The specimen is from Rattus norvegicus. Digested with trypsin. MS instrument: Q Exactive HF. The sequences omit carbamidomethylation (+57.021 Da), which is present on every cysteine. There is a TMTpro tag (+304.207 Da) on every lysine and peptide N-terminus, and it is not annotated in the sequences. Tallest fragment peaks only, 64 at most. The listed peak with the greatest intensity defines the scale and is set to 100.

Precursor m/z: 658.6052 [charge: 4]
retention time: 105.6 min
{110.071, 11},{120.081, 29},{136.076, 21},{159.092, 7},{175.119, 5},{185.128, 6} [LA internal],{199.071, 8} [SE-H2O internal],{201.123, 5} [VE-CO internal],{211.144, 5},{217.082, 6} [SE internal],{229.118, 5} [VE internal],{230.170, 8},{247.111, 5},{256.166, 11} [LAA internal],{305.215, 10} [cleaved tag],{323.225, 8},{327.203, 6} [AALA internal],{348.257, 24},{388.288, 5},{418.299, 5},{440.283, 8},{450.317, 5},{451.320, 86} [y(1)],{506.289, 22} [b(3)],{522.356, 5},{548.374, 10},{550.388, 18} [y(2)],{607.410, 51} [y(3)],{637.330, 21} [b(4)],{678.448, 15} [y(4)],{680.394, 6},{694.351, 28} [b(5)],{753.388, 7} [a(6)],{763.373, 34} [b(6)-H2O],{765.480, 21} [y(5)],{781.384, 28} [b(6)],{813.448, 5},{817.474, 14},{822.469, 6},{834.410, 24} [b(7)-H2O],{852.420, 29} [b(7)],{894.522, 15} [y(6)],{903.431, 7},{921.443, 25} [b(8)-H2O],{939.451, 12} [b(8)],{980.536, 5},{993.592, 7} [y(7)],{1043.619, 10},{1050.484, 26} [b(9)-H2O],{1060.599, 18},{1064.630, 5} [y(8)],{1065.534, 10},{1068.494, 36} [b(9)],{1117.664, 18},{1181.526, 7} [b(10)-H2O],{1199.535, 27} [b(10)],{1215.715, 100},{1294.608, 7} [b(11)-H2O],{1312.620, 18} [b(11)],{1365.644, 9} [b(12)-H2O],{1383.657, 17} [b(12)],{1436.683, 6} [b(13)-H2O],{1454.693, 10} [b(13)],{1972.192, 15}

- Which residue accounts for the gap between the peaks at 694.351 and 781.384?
  The difference is 87.033, which corresponds to serine (S), residue mass 87.032.

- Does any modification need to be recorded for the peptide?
  The answer is no.

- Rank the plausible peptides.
  SGGMGSASEMLAALAVESAGVK [0.99]

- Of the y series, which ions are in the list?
  y1, y2, y3, y4, y5, y6, y7 and y8.